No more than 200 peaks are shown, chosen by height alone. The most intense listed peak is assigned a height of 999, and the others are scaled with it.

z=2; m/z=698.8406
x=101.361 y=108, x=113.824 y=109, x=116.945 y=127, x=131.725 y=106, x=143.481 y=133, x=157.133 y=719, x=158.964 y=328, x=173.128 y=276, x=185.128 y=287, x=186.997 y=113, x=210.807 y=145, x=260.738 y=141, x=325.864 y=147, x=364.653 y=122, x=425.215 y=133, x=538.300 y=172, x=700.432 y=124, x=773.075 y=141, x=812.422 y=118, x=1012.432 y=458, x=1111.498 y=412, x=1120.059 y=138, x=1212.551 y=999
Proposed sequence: AITVN[Ammonia-loss]DFDLYSR
Probability: 35%
Precursor neutral mass: 1395.667 Da
Interpreted peaks: 1212.55 y10+, 157.13 a2+, 1012.43 y8+, 1111.50 y9+, 185.13 b2+, 538.30 y4+, 425.22 y3+

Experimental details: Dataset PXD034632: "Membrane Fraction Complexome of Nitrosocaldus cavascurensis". This one is from Candidatus Nitrosocaldus cavascurensis. The study investigates the subunit composition of the archaeal ammonia monooxygenase (AMO) complex using blue-native PAGE complexome profiling of membrane protein complexes. This dataset covers the thermophilic ammonia-oxidizing archaeon Nitrosocaldus cavascurensis, grown as a bioreactor batch culture; selected gel bands from one membrane preparation were analysed by mass spectrometry. Recorded for this sample: material: cell membrane fraction; medium: freshwater medium with 1 mM ammonium chloride and 1 mM pyruvate; setting: bioreactor batch culture at 68 °C, pH 7.0; extract: n-dodecyl-beta-D-maltoside solubilized membrane proteins, blue-native PAGE gel bands. Protein cleavage by trypsin. The mass spectrometer was Q Exactive HF. Fragment peaks have been charge-reduced to 1+ wherever their charge could be determined.